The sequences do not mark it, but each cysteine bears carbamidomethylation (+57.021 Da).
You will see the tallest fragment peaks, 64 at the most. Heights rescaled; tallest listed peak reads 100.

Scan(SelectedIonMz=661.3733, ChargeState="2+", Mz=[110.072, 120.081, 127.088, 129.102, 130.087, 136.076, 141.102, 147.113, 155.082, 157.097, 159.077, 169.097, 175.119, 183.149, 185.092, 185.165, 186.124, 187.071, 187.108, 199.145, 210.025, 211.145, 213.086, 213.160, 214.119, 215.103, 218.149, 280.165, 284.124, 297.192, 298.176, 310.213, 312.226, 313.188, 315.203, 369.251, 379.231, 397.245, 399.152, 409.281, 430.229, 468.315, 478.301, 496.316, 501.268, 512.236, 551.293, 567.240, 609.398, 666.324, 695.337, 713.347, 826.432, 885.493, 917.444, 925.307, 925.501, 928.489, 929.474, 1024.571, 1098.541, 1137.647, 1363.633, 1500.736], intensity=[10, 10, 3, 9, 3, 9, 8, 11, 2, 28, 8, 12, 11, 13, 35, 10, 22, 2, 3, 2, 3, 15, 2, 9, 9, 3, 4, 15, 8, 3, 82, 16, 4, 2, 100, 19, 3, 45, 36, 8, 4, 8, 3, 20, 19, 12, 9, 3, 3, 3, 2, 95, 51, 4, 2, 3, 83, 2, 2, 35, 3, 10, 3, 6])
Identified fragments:
147.113 y1 +K
218.149 y2 +A
315.203 y3 +P
430.229 y4 +D
501.268 y5 +A
713.347 y7 +PD
826.432 y8 +L
925.501 y9 +V
1024.571 y10 +V
1137.647 y11 +L
185.092 b2 +SP
298.176 b3 +L
397.245 b4 +V
496.316 b5 +V
609.398 b6 +L
129.102 y1-H2O
130.087 y1-NH3
297.192 y3-H2O
695.337 y7-H2O
280.165 b3-H2O
379.231 b4-H2O
478.301 b5-H2O
157.097 a2
369.251 a4
468.315 a5
141.102 int(PA-CO)
159.077 int(DA-CO)
169.097 int(PA)
183.149 int(PL-CO)
185.165 int(LV-CO)
187.071 int(DA)
199.145 int(VV)
211.145 int(PL)
213.086 int(PD)
213.160 int(LV)
284.124 int(PDA)
310.213 int(PLV)
312.226 int(LVV)
399.152 int(PDAD)
409.281 int(PLVV)
567.240 int(PDADPA)
Best candidate: SPLVVLPDADPAK
Confidence: 99%
Competing matches: n/a
Precursor error: +2.4 ppm | Share of listed intensity explained: 86% | Bond coverage: 10 of 12 | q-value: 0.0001 | Protein match: aldehyde dehydrogenase (NAD(+)) (BJF96_g7312, A0A2J8DZ44) | Location: 261-273 | Organism: Verticillium dahliae | Measured neutral mass: 1320.732 Da | Stretches of unproven order: S1-P2, P7-D8

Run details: The sample was taken from Verticillium dahliae JR2. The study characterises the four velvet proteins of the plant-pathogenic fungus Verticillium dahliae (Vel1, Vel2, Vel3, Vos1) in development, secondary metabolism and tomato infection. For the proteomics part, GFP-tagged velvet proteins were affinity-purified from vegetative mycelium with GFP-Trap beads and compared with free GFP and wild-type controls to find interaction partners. The enzyme used for digestion was trypsin. The experiment used Q Exactive HF as its mass spectrometer. Peaks come from MaxQuant's processed lists, in which most multiply charged fragments are given as 1+.